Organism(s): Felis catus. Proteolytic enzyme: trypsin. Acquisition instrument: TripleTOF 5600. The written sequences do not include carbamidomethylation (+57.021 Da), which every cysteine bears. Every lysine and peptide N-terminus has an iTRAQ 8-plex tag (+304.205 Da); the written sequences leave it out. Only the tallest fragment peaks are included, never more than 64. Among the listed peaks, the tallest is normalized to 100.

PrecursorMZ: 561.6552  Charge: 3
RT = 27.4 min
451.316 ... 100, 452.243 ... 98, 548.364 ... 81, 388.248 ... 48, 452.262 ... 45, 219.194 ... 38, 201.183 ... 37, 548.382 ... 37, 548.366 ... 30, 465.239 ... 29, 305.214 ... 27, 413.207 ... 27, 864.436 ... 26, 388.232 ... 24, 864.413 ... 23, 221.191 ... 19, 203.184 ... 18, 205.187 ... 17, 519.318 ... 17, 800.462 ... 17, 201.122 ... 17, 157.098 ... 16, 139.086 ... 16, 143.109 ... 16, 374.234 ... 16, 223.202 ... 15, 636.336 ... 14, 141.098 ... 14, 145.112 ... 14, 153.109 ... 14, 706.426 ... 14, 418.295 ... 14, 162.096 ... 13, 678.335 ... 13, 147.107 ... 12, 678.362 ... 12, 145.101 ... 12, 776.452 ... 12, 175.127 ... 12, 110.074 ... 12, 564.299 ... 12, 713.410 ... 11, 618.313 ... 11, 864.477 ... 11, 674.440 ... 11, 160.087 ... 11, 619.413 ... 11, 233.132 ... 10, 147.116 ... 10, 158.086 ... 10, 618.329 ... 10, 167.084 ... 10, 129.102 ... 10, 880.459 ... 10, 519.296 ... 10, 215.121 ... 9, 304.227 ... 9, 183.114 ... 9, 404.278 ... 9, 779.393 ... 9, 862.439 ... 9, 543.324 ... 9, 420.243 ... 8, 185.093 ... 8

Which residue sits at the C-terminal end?
K = lysine.

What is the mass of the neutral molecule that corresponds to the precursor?
1681.944 Da; that is (m/z − 1.00728) times 3.

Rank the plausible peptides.
* M[+15.9949]PSLDISAPK (prob. 99%)

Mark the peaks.
451.316: y1; 452.243: b1; 548.366: y2; 864.436: b5; 636.336: b3; 706.426: y4; 619.413: y3; 618.329: b3-H2O

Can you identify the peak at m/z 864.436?
The signal at m/z 864.436 is annotated b5: the first 5 residues (MPSLD), charge 1+.